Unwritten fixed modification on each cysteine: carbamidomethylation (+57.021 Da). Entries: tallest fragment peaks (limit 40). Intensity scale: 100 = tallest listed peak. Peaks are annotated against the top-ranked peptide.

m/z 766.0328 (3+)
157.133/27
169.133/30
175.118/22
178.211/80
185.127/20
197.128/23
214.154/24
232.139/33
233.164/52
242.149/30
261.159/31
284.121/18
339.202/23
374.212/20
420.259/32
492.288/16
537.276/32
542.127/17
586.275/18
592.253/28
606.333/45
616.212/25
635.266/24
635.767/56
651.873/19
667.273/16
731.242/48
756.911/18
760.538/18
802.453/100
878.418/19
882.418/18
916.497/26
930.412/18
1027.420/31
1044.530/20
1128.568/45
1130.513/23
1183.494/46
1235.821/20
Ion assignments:
175.118	y1 +R
232.139	y2 +G
492.288	y4 +FI
606.333	y5 +N
802.453	y7 +PV
916.497	y8 +N
1128.568	y10 +PD
242.149	b2 +QL
339.202	b3 +P
420.259	b4-18
214.154	a2
616.212	int. PGCWD
731.242	int. PGCWDD
What it could be:
1) QLPVPGCWDDPDNPVNFIGR - 90%
Matched intensity: 39% | Cleavages seen: 9 of 19 | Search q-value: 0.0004

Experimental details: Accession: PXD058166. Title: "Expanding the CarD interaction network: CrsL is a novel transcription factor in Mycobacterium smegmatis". The sample was sourced from Mycolicibacterium smegmatis. Sample details: material: cells; genotype: ApeB-FLAG; treatment: anhydrotetracycline induction; dose: 10 ng/mL anhydrotetracycline; time: stationary phase (24 h); medium: Middlebrook 7H9 with 0.2% glycerol and 0.05% Tween 80; extract: anti-FLAG immunoprecipitation eluate. Protease used: trypsin. Acquisition details: instrument Orbitrap Fusion Lumos, fragmentation HCD.